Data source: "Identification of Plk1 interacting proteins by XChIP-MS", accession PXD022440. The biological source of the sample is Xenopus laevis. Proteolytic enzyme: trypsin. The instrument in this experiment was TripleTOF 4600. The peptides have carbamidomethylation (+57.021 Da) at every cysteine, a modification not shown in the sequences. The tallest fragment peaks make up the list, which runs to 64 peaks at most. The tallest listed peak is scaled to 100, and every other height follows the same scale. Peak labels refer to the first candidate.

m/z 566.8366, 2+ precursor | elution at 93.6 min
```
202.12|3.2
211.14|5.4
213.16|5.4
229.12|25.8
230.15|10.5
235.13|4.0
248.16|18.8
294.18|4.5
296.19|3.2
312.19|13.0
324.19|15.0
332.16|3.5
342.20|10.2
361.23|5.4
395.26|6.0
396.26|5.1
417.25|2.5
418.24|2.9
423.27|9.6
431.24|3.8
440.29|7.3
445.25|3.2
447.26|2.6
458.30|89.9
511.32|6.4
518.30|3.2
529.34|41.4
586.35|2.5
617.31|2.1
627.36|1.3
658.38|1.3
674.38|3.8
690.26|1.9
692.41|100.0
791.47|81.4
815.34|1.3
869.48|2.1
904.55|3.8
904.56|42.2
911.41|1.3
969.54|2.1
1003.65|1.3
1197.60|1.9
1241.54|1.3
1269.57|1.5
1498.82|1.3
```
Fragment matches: 248.16 [y2 +TK], 458.30 [y4 +PL], 529.34 [y5 +A], 692.41 [y6 +Y], 791.47 [y7 +V], 904.55 [y8 +I], 229.12 [b2 +EV], 342.20 [b3 +I], 230.15 [y2-H2O], 440.29 [y4-H2O], 511.32 [y5-H2O], 674.38 [y6-H2O], 324.19 [b3-H2O], 423.27 [b4-H2O], 213.16 [int. VI], 294.18 [int. PLT-H2O], 312.19 [int. PLT], 332.16 [int. YAP], 447.26 [int. IVYA]
ID: EVIVYAPLTK [0.99]
Modified residues: none | Share of listed intensity explained: 80% | Cleavages seen: 6 of 9 | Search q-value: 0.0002 | Neutral mass: 1131.659 Da | Order taken from the database: E1-V2, P7-L8, T9-K10